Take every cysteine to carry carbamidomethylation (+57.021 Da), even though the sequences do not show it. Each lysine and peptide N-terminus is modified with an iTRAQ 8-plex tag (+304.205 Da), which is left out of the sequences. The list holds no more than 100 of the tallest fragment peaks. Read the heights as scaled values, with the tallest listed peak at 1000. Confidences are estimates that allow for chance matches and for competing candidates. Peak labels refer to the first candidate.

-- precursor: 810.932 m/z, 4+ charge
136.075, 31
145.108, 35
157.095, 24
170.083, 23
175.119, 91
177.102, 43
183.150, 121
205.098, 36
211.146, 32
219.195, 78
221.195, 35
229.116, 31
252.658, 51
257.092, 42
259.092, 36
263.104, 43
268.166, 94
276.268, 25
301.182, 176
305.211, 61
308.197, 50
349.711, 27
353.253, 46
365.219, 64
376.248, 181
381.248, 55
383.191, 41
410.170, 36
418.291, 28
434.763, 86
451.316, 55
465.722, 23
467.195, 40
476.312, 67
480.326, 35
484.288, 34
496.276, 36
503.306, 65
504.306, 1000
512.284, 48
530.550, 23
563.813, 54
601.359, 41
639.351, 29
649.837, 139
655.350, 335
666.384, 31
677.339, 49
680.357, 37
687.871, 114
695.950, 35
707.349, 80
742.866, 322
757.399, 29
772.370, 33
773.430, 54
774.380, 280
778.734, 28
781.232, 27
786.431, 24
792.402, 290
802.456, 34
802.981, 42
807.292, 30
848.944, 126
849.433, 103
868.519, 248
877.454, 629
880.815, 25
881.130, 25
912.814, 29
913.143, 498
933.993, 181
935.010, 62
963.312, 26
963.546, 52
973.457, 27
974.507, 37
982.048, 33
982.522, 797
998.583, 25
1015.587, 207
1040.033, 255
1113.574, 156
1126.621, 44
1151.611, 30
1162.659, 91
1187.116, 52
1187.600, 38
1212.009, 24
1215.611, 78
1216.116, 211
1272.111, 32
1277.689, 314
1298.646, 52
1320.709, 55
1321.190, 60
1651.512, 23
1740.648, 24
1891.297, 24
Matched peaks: 175.12 (y1 +R), 1126.62 (y6), 563.81 (y6++), 1298.65 (y8 +GD), 649.84 (y8++), 707.35 (y9++ +D), 742.87 (y10++ +A), 792.40 (y11++ +V), 848.94 (y12++ +L), 877.45 (y13++ +G), 933.99 (y14++ +L), 982.52 (y15++ +P), 655.35 (y15+++), 1040.03 (y16++ +D), 1113.57 (y17++ +F), 1187.12 (y18++ +F), 1215.61 (y19++ +G), 913.14 (y22+++ +PPL), 376.25 (b1 +A), 504.31 (b2 +Q), 601.36 (b3 +P), 868.52 (b6 +PLG), 1015.59 (b7 +F), 1162.66 (b8 +F), 1277.69 (b9 +D), 476.31 (a2), 177.10 (int. GF-CO), 183.15 (int. PL-CO), 205.10 (int. GF), 211.15 (int. PL), 263.10 (int. FD), 268.17 (int. PLG), 308.20 (int. PPL), 365.22 (int. PPLG), 381.25 (int. PLGL), 383.19 (int. DPLG), 410.17 (int. FFD), 467.20 (int. GFFD), 512.28 (int. PPLGF), 305.21 (tag ion), 1216.12 (y19++ M+1)
Candidate: AQPPLGFFDPLGLVADGDQEKFDR
P(correct): 99%
Alternative assignments: n/a
Modifications: only the fixed ones | Molecular formula: C134[13C]14H226N36[15N]2O43 | Monoisotopic mass: 3239.7076 Da | Share of listed intensity explained: 73% | Cleavages seen: 17 of 23 | Measured neutral mass: 3239.699 Da | Order not shown by the fragments: P4-L5, G17-D18, Q19-D23

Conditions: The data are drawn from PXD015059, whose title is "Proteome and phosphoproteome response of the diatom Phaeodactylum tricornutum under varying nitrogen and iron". Source species: Phaeodactylum tricornutum. Recorded for this sample: material: cells. Proteolysis was carried out with trypsin. Instrument used: LTQ Orbitrap Velos.